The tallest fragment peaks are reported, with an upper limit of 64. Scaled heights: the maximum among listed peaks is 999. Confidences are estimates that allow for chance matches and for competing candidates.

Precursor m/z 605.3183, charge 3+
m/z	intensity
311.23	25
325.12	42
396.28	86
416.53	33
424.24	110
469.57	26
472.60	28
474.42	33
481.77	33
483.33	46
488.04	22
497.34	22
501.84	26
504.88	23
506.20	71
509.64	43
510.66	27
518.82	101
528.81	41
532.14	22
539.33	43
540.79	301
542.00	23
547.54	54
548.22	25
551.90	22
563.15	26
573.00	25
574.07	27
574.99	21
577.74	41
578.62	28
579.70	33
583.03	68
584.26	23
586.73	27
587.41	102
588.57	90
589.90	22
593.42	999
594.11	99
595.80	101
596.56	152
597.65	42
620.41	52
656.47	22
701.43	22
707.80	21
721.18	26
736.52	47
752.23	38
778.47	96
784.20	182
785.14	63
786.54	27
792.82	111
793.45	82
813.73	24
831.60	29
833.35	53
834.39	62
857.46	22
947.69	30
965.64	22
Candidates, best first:
1) EVN(deam)GRVPVIAGTGSNNTK 0.80
2) EVNGR(cit)VPVIAGTGSNNTK 0.10
These differ only in where the modification sits.
Source protein: 4-hydroxy-tetrahydrodipicolinate synthase (dapA, Q04796) | Position in protein: 67-84 | Observed mass: 1812.933 Da
Fragment assignments, taking the likeliest candidate: b10++ at 518.82, b6 at 656.47, y8 at 778.47, b16++ at 784.20, y16++ at 793.45, b9 at 965.64

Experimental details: This sample is of Bacillus subtilis subsp. subtilis str. 168 origin. Experimental condition: strain: 168 trp+; material: cells (intracellular proteins); extract: Lys-C digest; method: LTQ Orbitrap Elite, CID. Fragmentation technique: CID. Fragments were measured at unit resolution, so match them within 0.5 m/z.